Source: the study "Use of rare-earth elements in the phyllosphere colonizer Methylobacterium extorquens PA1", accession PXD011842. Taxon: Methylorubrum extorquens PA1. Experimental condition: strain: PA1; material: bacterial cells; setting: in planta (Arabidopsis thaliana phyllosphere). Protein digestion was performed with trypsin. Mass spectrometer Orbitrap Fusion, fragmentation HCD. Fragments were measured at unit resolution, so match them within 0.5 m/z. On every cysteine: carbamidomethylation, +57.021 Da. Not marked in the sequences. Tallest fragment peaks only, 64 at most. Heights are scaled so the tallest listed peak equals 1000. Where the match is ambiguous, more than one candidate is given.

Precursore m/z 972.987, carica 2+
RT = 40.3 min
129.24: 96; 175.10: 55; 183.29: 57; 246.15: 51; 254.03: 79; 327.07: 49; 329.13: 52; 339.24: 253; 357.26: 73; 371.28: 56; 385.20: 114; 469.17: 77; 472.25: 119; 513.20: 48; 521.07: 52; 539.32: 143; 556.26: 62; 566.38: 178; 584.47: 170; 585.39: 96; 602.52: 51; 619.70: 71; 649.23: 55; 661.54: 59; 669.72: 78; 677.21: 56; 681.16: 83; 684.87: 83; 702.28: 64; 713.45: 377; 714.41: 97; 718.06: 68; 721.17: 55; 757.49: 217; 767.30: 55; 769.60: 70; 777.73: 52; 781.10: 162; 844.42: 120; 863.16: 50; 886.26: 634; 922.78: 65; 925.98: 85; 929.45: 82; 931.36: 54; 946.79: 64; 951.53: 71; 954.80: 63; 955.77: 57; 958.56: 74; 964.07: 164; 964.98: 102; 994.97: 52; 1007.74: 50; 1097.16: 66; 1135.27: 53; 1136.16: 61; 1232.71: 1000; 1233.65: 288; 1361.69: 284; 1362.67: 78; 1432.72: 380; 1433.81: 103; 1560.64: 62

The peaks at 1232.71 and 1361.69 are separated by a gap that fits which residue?
The spacing comes out at 128.98. That corresponds to glutamate (E), residue mass 129.04.

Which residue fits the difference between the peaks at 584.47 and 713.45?
The residue matching the gap of 128.98 is glutamate (E), residue mass 129.04.

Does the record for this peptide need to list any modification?
No modification to report.

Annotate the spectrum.
246.15: y(2)
472.25: y(4)
757.49: y(7)
844.42: y(8)
1232.71: y(12)
1361.69: y(13)
1432.72: y(14)
781.10: y(15)²⁺
929.45: y(18)²⁺
385.20: b(4)
584.47: b(6)
713.45: b(7)
254.03: b(3)-H2O
566.38: b(6)-H2O
684.87: b(14)-H2O²⁺
886.26: y(17)²⁺ or b(18)²⁺
964.07: precursor-H2O²⁺
714.41: b(7)+i
1233.65: y(12)+i
1362.67: y(13)+i
1433.81: y(14)+i

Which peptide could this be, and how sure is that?
SSPLKAEPSGFSPTSPEAR
Posterior probability: 0.99
Other possibilities: none found